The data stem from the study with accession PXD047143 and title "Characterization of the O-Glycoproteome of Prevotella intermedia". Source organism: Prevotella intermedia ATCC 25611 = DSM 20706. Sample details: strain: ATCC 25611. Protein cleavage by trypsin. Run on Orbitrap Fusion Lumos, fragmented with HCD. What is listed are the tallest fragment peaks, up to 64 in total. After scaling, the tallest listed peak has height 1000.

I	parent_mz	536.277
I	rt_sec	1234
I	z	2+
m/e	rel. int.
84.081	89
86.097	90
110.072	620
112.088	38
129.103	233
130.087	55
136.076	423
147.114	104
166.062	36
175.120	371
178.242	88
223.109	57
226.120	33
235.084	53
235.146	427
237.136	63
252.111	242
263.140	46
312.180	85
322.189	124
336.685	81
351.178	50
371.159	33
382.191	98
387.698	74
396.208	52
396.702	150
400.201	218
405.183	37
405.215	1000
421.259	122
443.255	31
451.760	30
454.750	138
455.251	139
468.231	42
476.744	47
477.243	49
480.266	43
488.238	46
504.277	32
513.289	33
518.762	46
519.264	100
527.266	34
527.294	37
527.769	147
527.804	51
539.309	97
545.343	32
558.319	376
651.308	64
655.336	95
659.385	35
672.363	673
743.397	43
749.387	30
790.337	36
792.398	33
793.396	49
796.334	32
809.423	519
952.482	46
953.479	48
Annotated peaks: y1 +R at 175.120, y2 +F at 322.189, y3 +V at 421.259, y4 +H at 558.319, y5 +N at 672.363, y5^2 at 336.685, y6 +H at 809.423, y6^2 at 405.215, y7^2 +V at 454.750, b2 +YV at 263.140, b3 +H at 400.201, b5 +NH at 651.308, y5-NH3 at 655.336, y6-NH3 at 792.398, y6-NH3^2 at 396.702, b3-H2O at 382.191, a2 at 235.146, parent-NH3^2 at 527.769, internal VH at 237.136, internal HN at 252.111, internal VHN at 351.178, internal VHNH at 488.238, imm(H) at 110.072, imm(R-NH3) at 112.088, imm(Y) at 136.076, y7^2 13C at 455.251
Possible sequences:
1. YVHNHVFR (prob. 0.99)
Modifications: none; Molecular formula: C50H70N16O11; Theoretical neutral mass: 1070.5410 Da; Intensity explained: 75%; Observed mass: 1070.539 Da; Cleavage: one end was not made by the enzyme; Residues whose order the peaks leave open: none